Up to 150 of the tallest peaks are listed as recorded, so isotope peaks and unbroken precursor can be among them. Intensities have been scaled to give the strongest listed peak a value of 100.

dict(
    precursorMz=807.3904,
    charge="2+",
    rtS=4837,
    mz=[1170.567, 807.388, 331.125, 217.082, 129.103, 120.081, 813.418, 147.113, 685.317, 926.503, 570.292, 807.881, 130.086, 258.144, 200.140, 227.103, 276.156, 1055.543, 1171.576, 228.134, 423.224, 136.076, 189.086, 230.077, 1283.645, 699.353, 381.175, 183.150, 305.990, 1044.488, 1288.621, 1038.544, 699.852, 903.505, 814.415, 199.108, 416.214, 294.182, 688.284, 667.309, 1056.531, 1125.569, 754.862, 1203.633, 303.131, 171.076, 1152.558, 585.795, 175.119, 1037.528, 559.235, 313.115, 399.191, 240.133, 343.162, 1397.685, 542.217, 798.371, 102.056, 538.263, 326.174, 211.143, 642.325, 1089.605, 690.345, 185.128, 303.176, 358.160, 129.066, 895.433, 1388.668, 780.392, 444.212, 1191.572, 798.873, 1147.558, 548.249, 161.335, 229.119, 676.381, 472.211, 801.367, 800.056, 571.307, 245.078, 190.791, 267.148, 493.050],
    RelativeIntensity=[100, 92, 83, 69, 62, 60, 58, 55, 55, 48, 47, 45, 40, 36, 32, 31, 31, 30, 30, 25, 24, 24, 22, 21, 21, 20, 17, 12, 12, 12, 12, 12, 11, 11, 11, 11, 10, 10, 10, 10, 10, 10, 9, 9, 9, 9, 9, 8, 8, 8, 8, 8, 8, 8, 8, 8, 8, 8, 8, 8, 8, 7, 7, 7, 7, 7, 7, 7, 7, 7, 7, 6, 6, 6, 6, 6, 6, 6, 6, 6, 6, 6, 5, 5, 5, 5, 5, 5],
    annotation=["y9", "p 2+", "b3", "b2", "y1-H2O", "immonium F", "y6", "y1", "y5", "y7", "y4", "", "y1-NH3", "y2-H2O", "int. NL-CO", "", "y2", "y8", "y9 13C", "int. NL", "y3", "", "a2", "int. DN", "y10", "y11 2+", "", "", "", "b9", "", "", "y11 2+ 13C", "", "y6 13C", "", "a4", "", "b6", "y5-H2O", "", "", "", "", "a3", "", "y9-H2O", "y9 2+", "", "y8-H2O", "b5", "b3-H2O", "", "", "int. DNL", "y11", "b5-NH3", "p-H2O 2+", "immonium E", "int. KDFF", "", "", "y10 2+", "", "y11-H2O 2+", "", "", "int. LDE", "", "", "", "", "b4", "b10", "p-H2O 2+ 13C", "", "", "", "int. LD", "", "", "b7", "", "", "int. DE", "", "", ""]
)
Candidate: TDNLDEIKDFFEK
Certainty: 99%
PTMs: none; Chemical formula: C72H108N16O26; Monoisotopic mass: 1612.7621 Da; Error: +2.6 ppm; Bond coverage: 11 of 12; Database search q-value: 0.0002; Source protein: asparaginase (ansB, Q182K2); Taxon: Clostridioides difficile

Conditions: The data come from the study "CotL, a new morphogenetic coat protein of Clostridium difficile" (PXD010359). organism=Clostridioides difficile 630. The sample: strain: 630; material: spores; extract: total spore proteins, urea 8 M. For digestion, trypsin was used. Data were collected with HCD fragmentation on Q Exactive HF.